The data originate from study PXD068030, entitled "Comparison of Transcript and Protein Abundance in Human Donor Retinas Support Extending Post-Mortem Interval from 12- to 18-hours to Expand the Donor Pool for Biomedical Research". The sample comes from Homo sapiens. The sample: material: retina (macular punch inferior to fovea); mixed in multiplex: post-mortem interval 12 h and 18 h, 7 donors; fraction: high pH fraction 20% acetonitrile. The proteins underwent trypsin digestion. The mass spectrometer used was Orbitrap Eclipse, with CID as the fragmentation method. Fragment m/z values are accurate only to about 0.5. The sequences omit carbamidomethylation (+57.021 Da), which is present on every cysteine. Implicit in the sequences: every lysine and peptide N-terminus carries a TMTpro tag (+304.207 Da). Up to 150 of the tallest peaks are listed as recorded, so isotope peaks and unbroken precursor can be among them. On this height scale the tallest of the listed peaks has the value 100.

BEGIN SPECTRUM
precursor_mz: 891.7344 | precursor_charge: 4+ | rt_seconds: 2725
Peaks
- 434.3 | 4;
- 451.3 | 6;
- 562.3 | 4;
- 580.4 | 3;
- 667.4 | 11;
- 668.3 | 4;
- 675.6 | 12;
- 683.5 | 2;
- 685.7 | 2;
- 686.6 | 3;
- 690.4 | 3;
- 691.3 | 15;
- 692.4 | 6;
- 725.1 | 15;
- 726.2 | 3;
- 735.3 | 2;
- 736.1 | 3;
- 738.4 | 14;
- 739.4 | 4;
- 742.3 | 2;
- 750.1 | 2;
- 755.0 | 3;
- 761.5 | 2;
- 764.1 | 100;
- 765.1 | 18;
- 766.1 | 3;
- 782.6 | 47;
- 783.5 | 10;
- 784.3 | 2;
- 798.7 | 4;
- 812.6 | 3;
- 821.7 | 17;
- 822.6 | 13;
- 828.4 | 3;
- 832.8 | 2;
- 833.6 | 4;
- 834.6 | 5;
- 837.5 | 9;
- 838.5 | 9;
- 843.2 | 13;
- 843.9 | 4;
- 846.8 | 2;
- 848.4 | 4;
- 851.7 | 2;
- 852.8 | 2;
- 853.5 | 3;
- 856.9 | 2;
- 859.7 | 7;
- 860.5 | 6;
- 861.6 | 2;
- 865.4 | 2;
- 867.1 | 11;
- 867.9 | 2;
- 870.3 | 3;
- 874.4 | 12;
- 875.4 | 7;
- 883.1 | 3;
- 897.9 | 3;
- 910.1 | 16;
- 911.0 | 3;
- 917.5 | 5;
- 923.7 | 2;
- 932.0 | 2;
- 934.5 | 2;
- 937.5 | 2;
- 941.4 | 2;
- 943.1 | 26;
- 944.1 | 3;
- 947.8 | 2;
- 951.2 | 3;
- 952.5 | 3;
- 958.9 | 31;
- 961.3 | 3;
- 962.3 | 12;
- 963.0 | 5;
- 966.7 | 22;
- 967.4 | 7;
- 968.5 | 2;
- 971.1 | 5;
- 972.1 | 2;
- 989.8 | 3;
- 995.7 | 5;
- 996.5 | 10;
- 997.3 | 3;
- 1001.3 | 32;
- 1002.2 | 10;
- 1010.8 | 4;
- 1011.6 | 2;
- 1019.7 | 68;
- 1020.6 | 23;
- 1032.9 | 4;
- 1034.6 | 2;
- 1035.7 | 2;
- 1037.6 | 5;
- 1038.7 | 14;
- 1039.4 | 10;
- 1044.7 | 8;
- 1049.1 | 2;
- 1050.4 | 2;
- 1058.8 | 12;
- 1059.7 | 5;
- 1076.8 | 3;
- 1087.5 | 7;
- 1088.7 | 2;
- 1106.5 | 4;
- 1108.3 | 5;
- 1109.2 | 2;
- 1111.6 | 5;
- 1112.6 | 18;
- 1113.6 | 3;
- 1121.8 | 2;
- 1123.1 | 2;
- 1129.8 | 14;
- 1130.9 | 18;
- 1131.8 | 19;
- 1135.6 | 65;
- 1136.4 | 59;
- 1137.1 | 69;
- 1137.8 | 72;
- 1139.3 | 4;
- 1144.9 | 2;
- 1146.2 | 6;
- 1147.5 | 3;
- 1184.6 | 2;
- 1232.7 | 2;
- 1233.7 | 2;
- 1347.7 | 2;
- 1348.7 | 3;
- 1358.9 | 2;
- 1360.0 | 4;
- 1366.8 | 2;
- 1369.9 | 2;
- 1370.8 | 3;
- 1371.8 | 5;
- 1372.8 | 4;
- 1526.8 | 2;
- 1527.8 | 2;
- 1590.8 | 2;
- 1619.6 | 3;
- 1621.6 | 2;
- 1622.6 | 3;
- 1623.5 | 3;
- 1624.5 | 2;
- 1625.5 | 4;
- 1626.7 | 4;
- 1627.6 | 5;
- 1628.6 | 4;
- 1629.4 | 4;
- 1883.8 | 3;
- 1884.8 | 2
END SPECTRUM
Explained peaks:
y1+ +K 451.3
y2+ +E 580.4
y3+ +S 667.4
y4+ +A 738.4
y5+ +V 837.5
y6+ +E 966.7
y7+ +A 1037.6
y9++ +GK 764.1
y10++ +D 821.7
y13++ +TEE 1001.3
y14++ +D 1058.8
y18+++ 958.9
b3+ +EQE 691.3
b5+ +PE 917.5
b6++ +K 675.6
b7++ +V 725.1
b8++ +D 782.6
b11++ +TEE 962.3
b12++ +D 1019.7
b14+++ +GK 843.2
b15+++ +A 867.1
b16+++ +E 910.1
b17+++ +V 943.1
b13-H2O++ or b13-NH3++ 1039.4
y3+ 13C 668.3
b3+ 13C 692.4
y4+ 13C 739.4
Hits:
#1 EQEPEKVDTEEDGKAEVASEK - 0.99
Modifications: only the fixed ones
Cleavages seen: 14 of 20
Taxon: Homo sapiens
Observed mass: 3562.908 Da
Residues the ladder does not order: E1-E3, P4-E5, T9-E11, G13-K14